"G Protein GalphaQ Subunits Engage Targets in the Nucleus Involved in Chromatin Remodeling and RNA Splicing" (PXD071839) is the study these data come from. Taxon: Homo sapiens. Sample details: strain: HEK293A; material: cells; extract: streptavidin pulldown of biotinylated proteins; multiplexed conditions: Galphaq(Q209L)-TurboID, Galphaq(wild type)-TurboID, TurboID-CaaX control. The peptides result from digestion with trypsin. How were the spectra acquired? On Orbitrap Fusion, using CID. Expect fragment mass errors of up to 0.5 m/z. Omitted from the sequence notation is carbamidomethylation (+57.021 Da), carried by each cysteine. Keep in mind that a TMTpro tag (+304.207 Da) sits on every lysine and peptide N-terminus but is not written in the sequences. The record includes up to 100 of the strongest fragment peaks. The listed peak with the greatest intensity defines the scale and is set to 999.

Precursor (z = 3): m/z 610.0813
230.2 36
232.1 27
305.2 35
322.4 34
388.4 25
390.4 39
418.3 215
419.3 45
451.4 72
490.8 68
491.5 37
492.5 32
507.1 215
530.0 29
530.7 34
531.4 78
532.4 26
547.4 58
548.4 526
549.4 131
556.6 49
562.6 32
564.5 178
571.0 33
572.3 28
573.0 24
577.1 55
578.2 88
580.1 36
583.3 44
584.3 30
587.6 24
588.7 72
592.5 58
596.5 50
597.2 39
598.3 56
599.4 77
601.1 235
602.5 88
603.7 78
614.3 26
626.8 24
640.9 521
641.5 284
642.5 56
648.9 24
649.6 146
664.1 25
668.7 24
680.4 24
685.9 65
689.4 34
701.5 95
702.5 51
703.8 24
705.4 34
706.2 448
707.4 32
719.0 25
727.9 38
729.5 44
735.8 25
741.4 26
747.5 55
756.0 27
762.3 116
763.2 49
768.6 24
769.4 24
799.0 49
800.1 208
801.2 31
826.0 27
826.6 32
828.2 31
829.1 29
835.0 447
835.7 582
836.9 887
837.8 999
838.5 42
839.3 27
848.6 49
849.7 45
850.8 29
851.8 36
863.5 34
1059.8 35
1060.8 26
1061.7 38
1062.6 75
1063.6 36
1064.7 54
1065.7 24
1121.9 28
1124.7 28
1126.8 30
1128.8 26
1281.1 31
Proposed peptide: IIAVFKPK [99%]
Theoretical neutral mass: 1827.2168 Da
Backbone bonds with an ion: 7 of 7
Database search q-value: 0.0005
Matched peaks: 390.4 a1, 418.3 b1, 419.3 b1 isotope, 451.4 y1, 548.4 y2, 549.4 y2 isotope, 564.5 y4++, 602.5 b3, 640.9 b6++, 649.6 y6++, 701.5 b4, 702.5 b4 isotope, 706.2 y7++, 848.6 b5